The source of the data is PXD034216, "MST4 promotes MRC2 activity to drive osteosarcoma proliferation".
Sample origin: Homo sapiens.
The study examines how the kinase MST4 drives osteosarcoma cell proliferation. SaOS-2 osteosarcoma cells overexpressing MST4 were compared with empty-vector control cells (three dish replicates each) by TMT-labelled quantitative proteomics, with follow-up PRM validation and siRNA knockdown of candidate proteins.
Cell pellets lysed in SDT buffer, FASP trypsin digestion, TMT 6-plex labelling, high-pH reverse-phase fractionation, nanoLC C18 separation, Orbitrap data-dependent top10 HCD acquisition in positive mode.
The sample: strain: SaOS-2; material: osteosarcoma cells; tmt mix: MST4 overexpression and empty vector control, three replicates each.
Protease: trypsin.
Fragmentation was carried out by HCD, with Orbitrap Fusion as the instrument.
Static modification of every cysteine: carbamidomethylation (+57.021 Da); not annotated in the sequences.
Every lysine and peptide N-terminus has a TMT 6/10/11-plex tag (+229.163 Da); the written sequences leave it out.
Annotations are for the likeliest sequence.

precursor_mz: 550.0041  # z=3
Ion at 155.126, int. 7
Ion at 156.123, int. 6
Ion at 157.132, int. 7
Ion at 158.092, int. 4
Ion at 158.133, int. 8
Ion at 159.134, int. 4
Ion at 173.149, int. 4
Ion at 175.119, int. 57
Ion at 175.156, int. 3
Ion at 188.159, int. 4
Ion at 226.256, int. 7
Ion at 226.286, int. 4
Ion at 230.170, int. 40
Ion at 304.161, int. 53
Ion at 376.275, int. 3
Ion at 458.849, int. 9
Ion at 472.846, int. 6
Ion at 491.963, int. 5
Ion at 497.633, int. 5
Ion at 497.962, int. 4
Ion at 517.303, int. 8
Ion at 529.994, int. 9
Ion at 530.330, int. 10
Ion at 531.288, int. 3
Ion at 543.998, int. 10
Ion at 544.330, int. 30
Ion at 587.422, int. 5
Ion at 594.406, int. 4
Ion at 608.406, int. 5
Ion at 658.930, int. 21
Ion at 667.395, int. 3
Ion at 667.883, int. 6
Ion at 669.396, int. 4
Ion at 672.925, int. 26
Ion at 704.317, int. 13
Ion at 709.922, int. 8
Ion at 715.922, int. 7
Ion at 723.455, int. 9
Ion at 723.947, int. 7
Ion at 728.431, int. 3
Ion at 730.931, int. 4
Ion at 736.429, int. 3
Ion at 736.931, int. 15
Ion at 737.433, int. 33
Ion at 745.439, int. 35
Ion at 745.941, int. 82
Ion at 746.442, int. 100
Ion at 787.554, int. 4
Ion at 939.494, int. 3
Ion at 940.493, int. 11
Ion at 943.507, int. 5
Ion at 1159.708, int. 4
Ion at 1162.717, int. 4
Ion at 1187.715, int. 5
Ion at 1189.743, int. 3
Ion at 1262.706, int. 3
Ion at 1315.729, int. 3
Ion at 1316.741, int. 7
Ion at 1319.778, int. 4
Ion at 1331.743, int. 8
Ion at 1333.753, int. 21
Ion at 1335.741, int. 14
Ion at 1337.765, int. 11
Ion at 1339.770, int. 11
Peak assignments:
175.119,y1
304.161,y2
704.317,y6
531.288,y7^2+
587.422,b1
472.846,b2^2+
608.406,b5^2+
672.925,b6^2+
158.092,y1-17
728.431,b7-18^2+
543.998,precursor-18^3+
544.330,precursor-17^3+
230.170,tag ion
Candidate peptides:
* KKPSSEER (98%)
PTMs: only the fixed ones; Elemental formula: C63[13C]12H129N16[15N]3O21; Calculated monoisotopic mass: 1646.9924 Da; Explained intensity: 31%; Backbone bonds with an ion: 5 of 7; Protein match: PC4 and SFRS1-interacting protein (PSIP1, O75475); Neutral mass: 1646.990 Da; Residues whose order the peaks leave open: P3-S5